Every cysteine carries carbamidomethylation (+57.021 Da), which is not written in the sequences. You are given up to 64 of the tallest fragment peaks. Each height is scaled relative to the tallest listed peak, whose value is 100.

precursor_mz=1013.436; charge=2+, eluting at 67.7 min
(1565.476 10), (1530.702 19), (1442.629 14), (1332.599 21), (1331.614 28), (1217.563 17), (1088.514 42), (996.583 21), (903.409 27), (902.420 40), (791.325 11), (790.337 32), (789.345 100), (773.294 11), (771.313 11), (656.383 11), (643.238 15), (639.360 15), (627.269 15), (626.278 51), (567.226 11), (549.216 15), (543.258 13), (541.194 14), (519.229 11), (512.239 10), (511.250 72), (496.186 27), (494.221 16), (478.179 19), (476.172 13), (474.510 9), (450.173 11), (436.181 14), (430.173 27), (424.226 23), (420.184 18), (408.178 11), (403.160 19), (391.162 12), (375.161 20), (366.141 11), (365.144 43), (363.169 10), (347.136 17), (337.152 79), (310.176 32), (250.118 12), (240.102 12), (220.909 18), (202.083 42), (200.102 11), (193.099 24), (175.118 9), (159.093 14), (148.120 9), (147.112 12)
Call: SGGYMAQNEWIYDSNYK
Est. probability: 0.99
PTMs: none | Explained intensity: 64% | Cleavages seen: 14 of 16 | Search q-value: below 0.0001 | Measured neutral mass: 2024.857 Da | Stretches of unproven order: S1-G3
Explained peaks:
(1565.476 10) (none), (1530.702 19) (y(12)), (1442.629 14) (y(11)-NH3), (1332.599 21) (none), (1331.614 28) (y(10)), (1217.563 17) (y(9)), (1088.514 42) (y(8)), (996.583 21) (none), (903.409 27) (none), (902.420 40) (y(7)), (791.325 11) (b(8)-H2O), (790.337 32) (none), (789.345 100) (y(6)), (773.294 11) (none), (771.313 11) (none), (656.383 11) (none), (643.238 15) (none), (639.360 15) (none), (627.269 15) (none), (626.278 51) (y(5)), (567.226 11) (b(6)), (549.216 15) (b(6)-H2O), (543.258 13) (int(NEWI)), (541.194 14) (none), (519.229 11) (none), (512.239 10) (none), (511.250 72) (y(4)), (496.186 27) (b(5)), (494.221 16) (y(4)-NH3), (478.179 19) (b(5)-H2O), (476.172 13) (none), (474.510 9) (none), (450.173 11) (none), (436.181 14) (none), (430.173 27) (int(NEW)), (424.226 23) (y(3)), (420.184 18) (none), (408.178 11) (none), (403.160 19) (none), (391.162 12) (none), (375.161 20) (none), (366.141 11) (none), (365.144 43) (b(4)), (363.169 10) (none), (347.136 17) (b(4)-H2O), (337.152 79) (a(4)), (310.176 32) (y(2)), (250.118 12) (none), (240.102 12) (none), (220.909 18) (none), (202.083 42) (b(3)), (200.102 11) (int(AQ)), (193.099 24) (none), (175.118 9) (none), (159.093 14) (imm. W), (148.120 9) (none), (147.112 12) (y(1))

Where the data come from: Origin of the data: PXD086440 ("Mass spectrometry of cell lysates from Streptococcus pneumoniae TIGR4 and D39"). The study covers Streptococcus pneumoniae TIGR4 and Streptococcus pneumoniae D39. Filtered lysates separated on Superdex 75 SEC; fractions 4-5 concentrated (10 kDa cutoff), run on 12% SDS-PAGE, Coomassie-stained bands excised and trypsin-digested; LC-MS/MS on Q Exactive HF. Conditions of this sample: strain: TIGR4; genotype: wild type; material: cell lysate; extract: size-exclusion fractions 4-5, >10 kDa, SDS-PAGE band. Peptides were produced with trypsin as the protease. The measurements were made on Q Exactive HF.